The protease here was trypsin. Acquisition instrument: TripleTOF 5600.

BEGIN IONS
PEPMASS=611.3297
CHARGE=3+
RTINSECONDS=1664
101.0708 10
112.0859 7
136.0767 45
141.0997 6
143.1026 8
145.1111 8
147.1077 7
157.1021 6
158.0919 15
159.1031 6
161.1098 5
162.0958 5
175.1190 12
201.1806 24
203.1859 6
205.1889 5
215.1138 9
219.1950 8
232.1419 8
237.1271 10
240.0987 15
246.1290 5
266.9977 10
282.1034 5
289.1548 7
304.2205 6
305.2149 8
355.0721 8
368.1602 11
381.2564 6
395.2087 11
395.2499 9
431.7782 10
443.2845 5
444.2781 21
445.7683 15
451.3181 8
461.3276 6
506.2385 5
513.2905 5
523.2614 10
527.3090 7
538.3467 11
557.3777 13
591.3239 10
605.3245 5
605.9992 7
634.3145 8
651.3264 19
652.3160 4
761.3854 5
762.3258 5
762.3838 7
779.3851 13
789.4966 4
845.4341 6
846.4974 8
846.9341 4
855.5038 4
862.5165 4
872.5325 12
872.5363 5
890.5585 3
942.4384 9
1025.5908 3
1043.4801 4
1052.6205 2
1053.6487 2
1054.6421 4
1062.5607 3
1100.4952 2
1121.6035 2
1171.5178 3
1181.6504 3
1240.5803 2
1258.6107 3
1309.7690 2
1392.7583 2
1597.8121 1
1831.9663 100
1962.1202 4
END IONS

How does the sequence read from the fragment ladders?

The precursor at m/z 611.3297 with charge 3+ has a neutral mass of 1830.967 Da.

Start at 19.018 (water plus a proton) and follow the y series from the C-terminus:
y1 175.1190: +156.1012 = R
y2 232.1419: +57.0229 = G
y3 395.2087: +163.0668 = Y
y4 523.2614: +128.0527 = Q
y5 651.3264: +128.0650 = Q
y6 779.3851: +128.0587 = Q
y7 942.4384: +163.0533 = Y
y8 1043.4801: +101.0417 = T
Intact peptide (MH+) less the final y ion: 788.49 = an unassigned stretch

For the b series, read from the N-terminus and start from a proton (1.007):
b 789.4966: +788.4893 = an unassigned stretch
b 1181.6504: +392.1538 = an unassigned stretch

Partial sequence: [788.4893 Da]TYQQQYGR.

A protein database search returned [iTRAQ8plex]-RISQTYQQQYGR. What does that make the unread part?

788.4893 = [iTRAQ8plex]-RISQ (calculated 788.481)
Its calculated mass is 1830.964 Da, and the precursor gives 1830.967.

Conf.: confident
Annotated peaks: y1 175.12; y2 232.14; y3 395.21; y4 523.26; y5 651.33; y6 779.39; y7 942.44; y8 1043.48; b4 789.50; b4 2+ 395.25; b5 2+ 445.77; b6 2+ 527.31; b7 1181.65; b7 2+ 591.32; y1-NH3 158.09; y2-NH3 215.11; y4-NH3 506.24; y10-H2O 1240.58; b2-NH3 557.38; b5-H2O 872.53; precursor-H2O 3+ 605.32; precursor 1831.97; imm(Q) 101.07; imm(R-NH3) 112.09; imm(Y) 136.08; whole tag 305.21